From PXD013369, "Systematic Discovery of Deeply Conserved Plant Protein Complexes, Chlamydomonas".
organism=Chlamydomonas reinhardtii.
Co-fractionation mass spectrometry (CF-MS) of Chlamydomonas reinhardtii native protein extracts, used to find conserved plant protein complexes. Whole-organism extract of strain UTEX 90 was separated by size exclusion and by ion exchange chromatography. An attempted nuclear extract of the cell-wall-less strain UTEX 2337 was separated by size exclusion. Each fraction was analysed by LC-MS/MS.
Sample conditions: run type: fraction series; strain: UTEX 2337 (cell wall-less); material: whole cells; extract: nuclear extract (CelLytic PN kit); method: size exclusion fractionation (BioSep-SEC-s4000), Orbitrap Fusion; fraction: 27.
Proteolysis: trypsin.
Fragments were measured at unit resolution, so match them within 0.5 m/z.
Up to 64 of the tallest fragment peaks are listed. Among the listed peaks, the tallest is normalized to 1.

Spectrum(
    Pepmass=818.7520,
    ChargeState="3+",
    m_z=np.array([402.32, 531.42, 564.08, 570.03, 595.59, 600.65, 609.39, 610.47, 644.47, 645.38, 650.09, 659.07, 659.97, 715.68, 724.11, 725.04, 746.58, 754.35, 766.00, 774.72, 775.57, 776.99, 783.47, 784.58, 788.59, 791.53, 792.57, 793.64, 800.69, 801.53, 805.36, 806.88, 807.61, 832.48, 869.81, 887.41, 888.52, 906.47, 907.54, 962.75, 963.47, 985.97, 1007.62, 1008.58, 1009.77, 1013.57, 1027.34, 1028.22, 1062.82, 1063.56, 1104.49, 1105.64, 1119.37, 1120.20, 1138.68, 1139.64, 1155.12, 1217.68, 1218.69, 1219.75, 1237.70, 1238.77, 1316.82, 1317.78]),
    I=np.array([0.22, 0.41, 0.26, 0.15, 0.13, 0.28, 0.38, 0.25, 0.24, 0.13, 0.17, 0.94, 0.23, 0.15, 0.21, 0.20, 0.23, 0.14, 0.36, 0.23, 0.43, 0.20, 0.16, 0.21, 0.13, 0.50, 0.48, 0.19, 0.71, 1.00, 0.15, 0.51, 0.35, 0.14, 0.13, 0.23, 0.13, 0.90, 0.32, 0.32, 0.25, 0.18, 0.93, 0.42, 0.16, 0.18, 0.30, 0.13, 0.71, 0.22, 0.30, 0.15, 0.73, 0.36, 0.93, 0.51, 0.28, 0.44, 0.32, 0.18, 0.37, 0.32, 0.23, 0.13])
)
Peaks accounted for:
- y4, 402.32
- y5, 531.42
- y10 2+, 570.03
- b12 2+, 609.39
- y6, 644.47
- y6 M+1, 645.38
- b13-H2O 2+, 650.09
- b13 2+, 659.07
- b15-H2O 2+, 766.00
- y14 2+, 784.58
- y7, 791.53
- b16 2+, 832.48
- b9, 887.41
- y8, 906.47
- y8 M+1, 907.54
- b18 2+, 962.75
- y18 2+, 985.97
- y9, 1007.62
- y9 M+1, 1008.58
- b19 2+, 1027.34
- b20 2+, 1062.82
- b11, 1104.49
- b11 M+1, 1105.64
- b21 2+, 1119.37
- y10, 1138.68
- y10 M+1, 1139.64
- b12, 1217.68
- b12 M+1, 1218.69
- y11, 1237.70
- y11 M+1, 1238.77
- b13, 1316.82
- b13 M+1, 1317.78
What it could be:
  VTLGNGPTFGC(cam)IVMTDFLEALAK (0.99)
Modifications: carbamidomethylation on C11 | Share of listed intensity explained: 59% | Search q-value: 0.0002 | Source protein: pyruvate decarboxylase (CHLRE_03g165700v5, A0A2K3DWR0) | Species: Chlamydomonas reinhardtii | Neutral mass: 2453.234 Da